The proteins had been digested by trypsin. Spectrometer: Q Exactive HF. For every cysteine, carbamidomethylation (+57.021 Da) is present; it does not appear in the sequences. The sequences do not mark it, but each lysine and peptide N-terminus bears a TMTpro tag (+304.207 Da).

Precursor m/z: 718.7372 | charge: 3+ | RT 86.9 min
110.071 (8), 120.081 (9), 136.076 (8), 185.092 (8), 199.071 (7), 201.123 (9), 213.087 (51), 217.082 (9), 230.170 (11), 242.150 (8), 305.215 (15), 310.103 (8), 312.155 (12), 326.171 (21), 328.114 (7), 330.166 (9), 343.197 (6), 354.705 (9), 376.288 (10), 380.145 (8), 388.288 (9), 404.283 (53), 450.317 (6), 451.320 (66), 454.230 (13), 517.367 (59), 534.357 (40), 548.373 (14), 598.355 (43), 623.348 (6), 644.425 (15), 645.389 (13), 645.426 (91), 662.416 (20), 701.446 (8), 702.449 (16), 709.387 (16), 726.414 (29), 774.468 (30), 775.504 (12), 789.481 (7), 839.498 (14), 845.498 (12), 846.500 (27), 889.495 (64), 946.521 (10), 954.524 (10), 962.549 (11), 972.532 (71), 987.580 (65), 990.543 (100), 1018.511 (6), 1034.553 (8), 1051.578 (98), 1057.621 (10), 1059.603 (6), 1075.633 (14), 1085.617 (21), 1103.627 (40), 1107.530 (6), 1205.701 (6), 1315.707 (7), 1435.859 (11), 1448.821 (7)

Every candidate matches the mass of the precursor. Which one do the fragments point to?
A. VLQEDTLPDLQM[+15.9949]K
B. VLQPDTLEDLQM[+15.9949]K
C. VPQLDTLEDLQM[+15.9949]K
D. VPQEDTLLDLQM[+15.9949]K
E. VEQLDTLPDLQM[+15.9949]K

Option A: VLQEDTLPDLQM[+15.9949]K.

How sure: 99%
Identified fragments:
- 990.543: b6
- 1051.578: y6
- 645.426: b3
- 972.532: b6-H2O
- 451.320: y1
- 987.580: y6-CH4SO
- 889.495: b5
- 517.367: b2
- 404.283: b1
- 213.087: PD internal
- 598.355: y2
- 1103.627: b7
- 534.357: y2-CH4SO
- 774.468: b4
- 726.414: y3
- 326.171: LPD internal
- 1085.617: b7-H2O
- 662.416: y3-CH4SO
- 709.387: y3-NH3
- 305.215: cleaved tag
- 1075.633: a7
- 839.498: y4
- 454.230: PDLQ internal
- 312.155: DTL-H2O internal
- 775.504: y4-CH4SO
- 962.549: a6
- 954.524: y5
- 376.288: a1
- 217.082: DT internal
- 330.166: DTL internal
- 185.092: PD-CO internal
- 242.150: LQ internal
- 1034.553: y6-NH3
- 199.071: DT-H2O internal
- 1315.707: b9